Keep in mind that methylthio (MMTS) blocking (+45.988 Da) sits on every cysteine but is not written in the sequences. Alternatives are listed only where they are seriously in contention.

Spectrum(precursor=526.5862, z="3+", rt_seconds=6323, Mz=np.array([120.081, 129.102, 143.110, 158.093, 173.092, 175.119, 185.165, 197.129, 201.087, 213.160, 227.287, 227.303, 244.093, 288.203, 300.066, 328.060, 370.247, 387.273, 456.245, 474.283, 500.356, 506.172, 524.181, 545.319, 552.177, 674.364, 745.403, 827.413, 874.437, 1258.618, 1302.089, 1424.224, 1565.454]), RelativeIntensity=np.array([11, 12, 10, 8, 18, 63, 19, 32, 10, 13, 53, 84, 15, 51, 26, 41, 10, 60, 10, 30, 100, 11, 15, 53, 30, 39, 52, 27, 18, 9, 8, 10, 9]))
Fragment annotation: 175.12: y1 +R | 288.20: y2 +L | 474.28: y3 +W | 545.32: y4 +A | 674.36: y5 +E | 745.40: y6 +A | 874.44: y7 +E | 213.16: b2 +VL | 456.25: b4 +NE | 158.09: y1-NH3 | 185.17: a2 | 506.17: internal LNEC
Rank 1: VLNECVEAEAWLR (prob. 0.99)
Formula: C68H108N18O21S2
Calculated mass: 1576.7378 Da
Bond coverage: 9 of 12
Residues whose order the peaks leave open: V1-L2, N3-E4, C5-V6

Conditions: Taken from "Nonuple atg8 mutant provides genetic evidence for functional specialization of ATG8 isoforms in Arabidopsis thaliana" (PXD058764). Sample species: Arabidopsis thaliana. Conditions of this sample: strain: Col-0; material: seedlings, 7-day-old; extract: streptavidin pull-down of biotinylated proteins, on-bead trypsin digest. Digestion protease: trypsin. Instrument = Orbitrap Exploris 480; fragmentation = HCD.